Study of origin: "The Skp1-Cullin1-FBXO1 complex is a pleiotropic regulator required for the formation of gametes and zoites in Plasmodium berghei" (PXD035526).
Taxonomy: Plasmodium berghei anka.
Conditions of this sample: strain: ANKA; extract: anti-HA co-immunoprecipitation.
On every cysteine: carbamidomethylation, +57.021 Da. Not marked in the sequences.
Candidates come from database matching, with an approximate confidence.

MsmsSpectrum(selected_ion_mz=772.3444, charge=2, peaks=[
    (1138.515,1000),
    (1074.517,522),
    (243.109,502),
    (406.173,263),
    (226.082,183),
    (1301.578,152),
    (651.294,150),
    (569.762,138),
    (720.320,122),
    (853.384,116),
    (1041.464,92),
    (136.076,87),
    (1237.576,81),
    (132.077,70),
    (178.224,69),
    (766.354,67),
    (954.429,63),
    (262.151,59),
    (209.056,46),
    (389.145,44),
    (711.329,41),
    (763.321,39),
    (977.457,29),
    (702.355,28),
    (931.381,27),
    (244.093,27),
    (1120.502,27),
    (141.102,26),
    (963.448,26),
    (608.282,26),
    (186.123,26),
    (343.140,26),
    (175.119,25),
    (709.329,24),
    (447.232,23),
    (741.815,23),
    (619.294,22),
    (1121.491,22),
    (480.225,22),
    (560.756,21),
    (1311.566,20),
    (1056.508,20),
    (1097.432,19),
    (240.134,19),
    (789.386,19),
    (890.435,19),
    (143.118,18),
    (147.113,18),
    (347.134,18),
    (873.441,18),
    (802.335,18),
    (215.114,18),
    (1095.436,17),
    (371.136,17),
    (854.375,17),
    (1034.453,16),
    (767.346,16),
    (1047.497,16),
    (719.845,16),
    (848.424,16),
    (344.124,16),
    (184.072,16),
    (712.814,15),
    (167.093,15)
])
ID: NQYPSTSGTQGM(+15.99)TR, 0.99
Monoisotopic mass: 1542.6733 Da | Error: +0.6 ppm | Backbone bonds with an ion: 11 of 13 | Measured neutral mass: 1542.674 Da | Order not shown by the fragments: N1-Q2, M12-T13
Peak identities:
y11: 1138.515
y11-CH4SO: 1074.517
b2: 243.109
b3: 406.173
b2-NH3: 226.082
y12: 1301.578
y12^2+: 651.294
y11^2+: 569.762
y8: 853.384
y10: 1041.464
Y immonium: 136.076
y12-CH4SO: 1237.576
y7: 766.354
y9: 954.429
b3-NH3: 389.145
y10-CH4SO: 977.457
y7-CH4SO: 702.355
y11-H2O: 1120.502
y5: 608.282
y1: 175.119
y6: 709.329
y12-CH4SO^2+: 619.294
b11: 1121.491
y4: 480.225
y11-H2O^2+: 560.756
y8-CH4SO: 789.386
y9-CH4SO: 890.435
a2: 215.114
y8 13C: 854.375
y7 13C: 767.346